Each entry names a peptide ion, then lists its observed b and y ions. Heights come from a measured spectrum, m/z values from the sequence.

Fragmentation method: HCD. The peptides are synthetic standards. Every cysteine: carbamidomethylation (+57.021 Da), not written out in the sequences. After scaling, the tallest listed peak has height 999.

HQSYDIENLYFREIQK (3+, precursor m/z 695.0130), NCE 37
147.113|300 [y1]
266.125|949 [b2]
275.171|100 [y2]
316.127|30 [b5²⁺]
353.157|150 [b3]
388.255|70 [y3]
492.269|40 [y7²⁺]
516.220|100 [b4]
631.247|999 [b5]
673.399|140 [y5]
744.331|480 [b6]
820.468|380 [y6]
848.392|130 [b13²⁺]
873.374|340 [b7]
983.531|719 [y7]
987.417|280 [b8]
1096.615|200 [y8]
1210.658|360 [y9]
1339.700|200 [y10]
1567.812|40 [y12]

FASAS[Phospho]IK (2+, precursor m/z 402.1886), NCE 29
147.113|789 [y1]
219.113|969 [b2]
260.197|999 [y2]
427.195|100 [y3]
585.264|879 [y5]
656.302|739 [y6]

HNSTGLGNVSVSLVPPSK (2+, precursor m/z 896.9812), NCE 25
252.109|140 [b2]
331.198|30 [y3]
339.141|30 [b3]
428.250|999 [y4]
440.189|30 [b4]
497.210|10 [b5]
527.319|30 [y5]
577.283|20 [b12²⁺]
610.294|50 [b6]
667.316|20 [b7]
727.435|30 [y7]
781.359|20 [b8]
828.452|20 [y17²⁺]
880.427|40 [b9]
913.535|30 [y9]
967.459|10 [b10]
1066.528|40 [b11]
1183.668|60 [y12]
1266.644|80 [b13]
1353.774|20 [y14]
1365.712|739 [b14]
1454.821|30 [y15]
1541.853|80 [y16]
1655.896|30 [y17]

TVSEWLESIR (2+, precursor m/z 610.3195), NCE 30
175.119|30 [y1]
201.123|270 [b2]
288.155|40 [b3]
288.203|10 [y2]
375.235|80 [y3]
402.224|30 [y6²⁺]
417.198|20 [b4]
504.278|150 [y4]
603.277|10 [b5]
617.362|190 [y5]
803.441|290 [y6]
932.484|110 [y7]
1019.516|999 [y8]

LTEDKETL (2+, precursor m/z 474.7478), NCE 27
132.102|160 [y1]
215.139|490 [b2]
233.150|90 [y2]
294.155|30 [b5²⁺]
344.182|20 [b3]
362.192|180 [y3]
409.201|70 [b7²⁺]
418.206|120 [y7²⁺]
459.209|20 [b4]
490.287|90 [y4]
587.304|70 [b5]
605.314|290 [y5]
716.346|340 [b6]
734.357|999 [y6]
817.394|280 [b7]
835.404|919 [y7]

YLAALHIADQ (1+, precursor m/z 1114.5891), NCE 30
147.076|20 [y1]
262.103|30 [y2]
277.155|70 [b2]
348.192|150 [b3]
419.229|260 [b4]
446.225|40 [y4]
532.313|160 [b5]
583.283|430 [y5]
669.372|999 [b6]
696.367|90 [y6]
767.405|50 [y7]
782.456|559 [b7]
838.442|40 [y8]
853.493|190 [b8]
968.520|200 [b9]

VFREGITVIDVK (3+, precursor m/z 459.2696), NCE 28
147.113|160 [y1]
202.126|20 [b3²⁺]
237.650|30 [y4²⁺]
246.181|709 [y2]
247.144|20 [b2]
287.184|40 [y5²⁺]
295.158|20 [b5²⁺]
337.708|999 [y6²⁺]
351.700|20 [b6²⁺]
361.208|200 [y3]
402.224|110 [b7²⁺]
403.245|40 [b3]
451.758|20 [b8²⁺]
474.292|709 [y4]
532.288|20 [b4]
565.332|200 [y10²⁺]
573.361|430 [y5]
589.309|360 [b5]
638.867|669 [y11²⁺]
674.408|699 [y6]
702.393|470 [b6]
803.441|230 [b7]
902.509|80 [b8]
1130.620|20 [b10]

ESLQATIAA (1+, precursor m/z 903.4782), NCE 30
217.082|424 [b2]
330.166|515 [b3]
458.225|999 [b4]
529.262|939 [b5]
630.309|696 [b6]
743.393|333 [b7]

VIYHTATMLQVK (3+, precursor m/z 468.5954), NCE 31
147.113|300 [y1]
213.160|190 [b2]
246.181|280 [y2]
374.240|120 [y3]
487.324|340 [y4]
514.781|589 [y9²⁺]
515.773|50 [b9²⁺]
596.313|260 [y10²⁺]
618.364|210 [y5]
652.855|180 [y11²⁺]
685.367|50 [b6]
719.412|350 [y6]
786.414|60 [b7]
790.449|380 [y7]
891.497|999 [y8]
1028.556|170 [y9]

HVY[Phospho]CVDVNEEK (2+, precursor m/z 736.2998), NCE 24
147.113|180 [y1]
237.135|789 [b2]
276.155|310 [y2]
405.198|40 [y3]
477.183|20 [b7²⁺]
480.164|140 [b3]
519.241|220 [y4]
598.726|130 [b9²⁺]
618.309|400 [y5]
640.195|40 [b4]
667.770|280 [y10²⁺]
733.336|170 [y6]
739.263|200 [b5]
832.405|70 [y7]
854.290|569 [b6]
953.359|310 [b7]
992.435|130 [y8]
1067.402|140 [b8]
1196.444|330 [b9]
1235.465|999 [y9]
1325.487|280 [b10]
1334.533|230 [y10]

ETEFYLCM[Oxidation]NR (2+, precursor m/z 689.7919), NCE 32
175.119|70 [y1]
231.098|190 [b2]
289.162|100 [y2]
355.160|50 [y5²⁺]
360.140|210 [b3]
436.197|160 [y3]
436.691|70 [y6²⁺]
507.209|30 [b4]
510.225|30 [y7²⁺]
596.228|839 [y4]
670.272|20 [b5]
709.312|999 [y5]
872.375|899 [y6]
1019.444|450 [y7]
1148.486|190 [y8]